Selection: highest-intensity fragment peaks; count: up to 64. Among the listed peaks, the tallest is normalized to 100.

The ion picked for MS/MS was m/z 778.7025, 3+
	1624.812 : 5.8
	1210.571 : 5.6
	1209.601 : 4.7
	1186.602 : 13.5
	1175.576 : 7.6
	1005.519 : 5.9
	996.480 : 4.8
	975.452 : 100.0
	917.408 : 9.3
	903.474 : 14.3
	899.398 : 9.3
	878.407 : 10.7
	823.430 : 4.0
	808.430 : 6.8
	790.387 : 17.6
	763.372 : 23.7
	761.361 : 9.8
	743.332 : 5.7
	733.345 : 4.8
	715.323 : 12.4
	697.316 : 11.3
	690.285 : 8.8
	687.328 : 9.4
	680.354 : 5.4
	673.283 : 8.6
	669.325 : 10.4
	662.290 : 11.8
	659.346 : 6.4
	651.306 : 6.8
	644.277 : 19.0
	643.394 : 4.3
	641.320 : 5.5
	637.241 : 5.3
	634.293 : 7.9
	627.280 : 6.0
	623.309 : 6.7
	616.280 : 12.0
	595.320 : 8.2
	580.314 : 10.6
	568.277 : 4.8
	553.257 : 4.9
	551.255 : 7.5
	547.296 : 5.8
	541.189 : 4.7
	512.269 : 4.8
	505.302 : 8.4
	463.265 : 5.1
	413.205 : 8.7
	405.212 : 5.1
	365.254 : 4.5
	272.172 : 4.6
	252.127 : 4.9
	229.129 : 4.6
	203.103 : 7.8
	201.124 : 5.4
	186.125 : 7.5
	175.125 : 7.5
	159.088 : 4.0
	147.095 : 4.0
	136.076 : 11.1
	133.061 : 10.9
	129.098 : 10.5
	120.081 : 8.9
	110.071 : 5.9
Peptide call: QYLYFDSIESLPDSEQFPR
Match confidence: firm
Competing matches: none
Explained intensity: 36%
Bond coverage: 9 of 18
Residues whose order the peaks leave open: Q1-L3, F5-S7, I8-E9, S10-L11, S14-E15, Q16-F17, P18-R19
Fragment ions: F immonium = 120.081, Y immonium = 136.076, y2 = 272.172, b3 = 405.212, internal SLPD = 413.205, y4 = 547.296, b4-NH3 = 551.255, b4 = 568.277, y6 = 763.372, y7 = 878.407, b7-H2O = 899.398, b7 = 917.408, y8 = 975.452, y10 = 1175.576

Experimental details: Proteolysis: trypsin.